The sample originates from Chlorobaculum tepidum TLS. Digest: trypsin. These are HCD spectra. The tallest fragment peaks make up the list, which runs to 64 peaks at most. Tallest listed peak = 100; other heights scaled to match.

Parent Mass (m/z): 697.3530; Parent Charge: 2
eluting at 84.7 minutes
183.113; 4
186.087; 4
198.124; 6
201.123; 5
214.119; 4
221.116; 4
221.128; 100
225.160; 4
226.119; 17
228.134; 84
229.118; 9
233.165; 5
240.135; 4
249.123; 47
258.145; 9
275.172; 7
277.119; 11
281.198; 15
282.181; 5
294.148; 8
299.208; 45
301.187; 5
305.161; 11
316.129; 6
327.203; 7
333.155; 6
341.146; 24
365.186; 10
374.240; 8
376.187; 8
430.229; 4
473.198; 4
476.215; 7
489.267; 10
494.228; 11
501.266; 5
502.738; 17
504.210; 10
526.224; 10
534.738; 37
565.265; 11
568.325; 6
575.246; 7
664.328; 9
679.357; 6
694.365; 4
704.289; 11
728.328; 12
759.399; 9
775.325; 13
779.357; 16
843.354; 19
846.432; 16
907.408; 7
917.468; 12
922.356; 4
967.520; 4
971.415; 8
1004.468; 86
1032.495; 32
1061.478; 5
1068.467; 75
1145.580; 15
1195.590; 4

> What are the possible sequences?
TFIDASGNVDVQK (high)

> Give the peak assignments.
275.172 y2; 374.240 y3; 489.267 y4; 759.399 y7; 846.432 y8; 917.468 y9; 1032.495 y10; 1145.580 y11; 249.123 b2; 258.145 y2-NH3; 221.128 a2; 376.187 internal-FID
Likely also present: GLGVPQDYAEAM[Oxidation]K (2+, m/z 697.83): 228.134 b3; 294.148 y2; 327.203 b4; 365.186 y3; 494.228 y4; 565.265 y5; 728.328 y6; 843.354 y7; 971.415 y8; 1068.467 y9